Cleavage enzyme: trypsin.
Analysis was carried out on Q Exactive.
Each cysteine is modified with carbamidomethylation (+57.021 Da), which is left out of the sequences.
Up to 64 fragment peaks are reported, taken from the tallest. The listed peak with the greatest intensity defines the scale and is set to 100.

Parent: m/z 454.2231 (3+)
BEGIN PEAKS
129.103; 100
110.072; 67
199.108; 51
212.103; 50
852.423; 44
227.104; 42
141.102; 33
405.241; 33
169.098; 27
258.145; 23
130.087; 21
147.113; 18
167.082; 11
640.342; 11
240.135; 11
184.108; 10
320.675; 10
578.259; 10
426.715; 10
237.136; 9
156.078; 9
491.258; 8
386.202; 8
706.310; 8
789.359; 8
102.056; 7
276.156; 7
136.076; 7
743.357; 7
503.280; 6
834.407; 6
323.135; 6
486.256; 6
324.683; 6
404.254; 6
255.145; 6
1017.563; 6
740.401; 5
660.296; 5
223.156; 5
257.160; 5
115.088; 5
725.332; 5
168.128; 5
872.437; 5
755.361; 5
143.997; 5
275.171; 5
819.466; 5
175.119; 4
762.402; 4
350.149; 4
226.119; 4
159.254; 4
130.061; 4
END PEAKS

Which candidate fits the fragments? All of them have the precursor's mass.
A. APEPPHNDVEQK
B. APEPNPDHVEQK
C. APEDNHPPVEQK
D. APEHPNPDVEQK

B, peptide APEPNPDHVEQK.

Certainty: secure, 99%
Assignments:
ion	m/z
y1	147.113
y2	275.171
y4	503.280
y5	640.342
y5++	320.675
y7	852.423
y7++	426.715
b2	169.098
y1-H2O	129.103
y1-NH3	130.087
y2-H2O	257.160
y2-NH3	258.145
y3-H2O	386.202
y4-NH3	486.256
y7-H2O	834.407
a2	141.102
internal-PDH	350.149
internal-PDHVE	578.259
imm. E	102.056
imm. H	110.072